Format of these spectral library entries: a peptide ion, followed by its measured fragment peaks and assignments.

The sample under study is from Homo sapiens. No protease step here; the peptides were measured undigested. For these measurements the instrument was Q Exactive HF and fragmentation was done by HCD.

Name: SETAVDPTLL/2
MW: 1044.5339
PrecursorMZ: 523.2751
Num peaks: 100
84.045 32 immonium E-H2O
84.082 66
86.097 999 immonium L/I
89.060 30
101.071 22
102.056 53 immonium E
110.072 39
118.087 75
120.081 139
129.103 174
132.097 20
132.102 277 y1
133.086 28
136.076 45
138.055 69
141.066 27
149.045 30
155.082 19
157.134 30
159.077 30
159.113 56
167.056 30
169.052 21
171.113 28
173.092 38
173.129 94
181.097 42
183.113 19
185.129 20
186.124 25
187.072 63
187.108 59
187.145 33
189.088 84 a2
199.108 28
199.181 149
200.140 20
201.087 20
201.123 32
202.053 23
213.087 25
213.386 62
215.139 46
217.083 127 b2
219.080 22
219.133 23
223.064 31
227.175 52 y2-H2O
228.134 31
229.119 33
233.164 20
240.134 59
242.150 20
243.134 53
245.077 22
245.187 112 y2
258.146 22
260.198 77
283.049 26
296.124 63 int(DPT-H2O)
299.062 51
300.119 34 b3-H2O
301.059 127
301.157 21
303.057 44
314.135 55 int(DPT)
316.114 38
318.130 30 b3
346.976 25
358.161 31
369.178 31
371.155 82 b4-H2O
387.188 49 int(TAVD)
389.167 48 b4
390.254 19
409.209 44
410.206 21
418.035 21
418.736 20
419.035 41
419.996 27
427.221 21 int(DPTL)
429.201 27
443.287 29 y4
450.238 19
470.227 30 b5-H2O
488.236 31 b5
502.336 40
542.285 21
558.318 19 y5
573.360 25
585.250 30 b6-H2O
603.264 46 b6
616.421 41
729.510 21
765.346 21
783.356 35 b8-H2O
801.435 45
818.434 62
931.520 28
Probability: 99%